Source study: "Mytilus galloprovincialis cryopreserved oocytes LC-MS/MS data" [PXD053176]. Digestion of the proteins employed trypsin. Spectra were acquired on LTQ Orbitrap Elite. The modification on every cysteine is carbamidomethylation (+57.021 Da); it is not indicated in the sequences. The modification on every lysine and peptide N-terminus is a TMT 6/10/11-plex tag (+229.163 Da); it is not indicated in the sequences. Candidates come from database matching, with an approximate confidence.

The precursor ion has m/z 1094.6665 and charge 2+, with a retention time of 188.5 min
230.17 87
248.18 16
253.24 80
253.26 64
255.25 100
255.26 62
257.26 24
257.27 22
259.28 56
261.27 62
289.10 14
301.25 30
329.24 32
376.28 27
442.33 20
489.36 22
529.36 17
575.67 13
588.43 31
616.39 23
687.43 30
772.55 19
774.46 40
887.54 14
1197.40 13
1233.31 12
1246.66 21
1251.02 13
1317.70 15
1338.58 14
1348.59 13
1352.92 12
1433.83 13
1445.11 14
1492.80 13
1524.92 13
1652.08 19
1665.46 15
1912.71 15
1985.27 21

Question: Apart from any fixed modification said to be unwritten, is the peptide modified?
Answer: No, nothing to report.

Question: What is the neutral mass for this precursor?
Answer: 2187.318 Da = 2 × (m/z − 1.00728).

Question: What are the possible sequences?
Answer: VLSSASICQAAVALVLK - 99%

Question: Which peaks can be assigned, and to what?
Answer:
* 376.28 = y1
* 489.36 = y2
* 588.43 = y3
* 772.55 = y5
* 329.24 = b1
* 442.33 = b2
* 529.36 = b3
* 616.39 = b4
* 687.43 = b5
* 774.46 = b6
* 887.54 = b7
* 1246.66 = b10
* 1317.70 = b11
* 301.25 = a1
* 230.17 = tag ion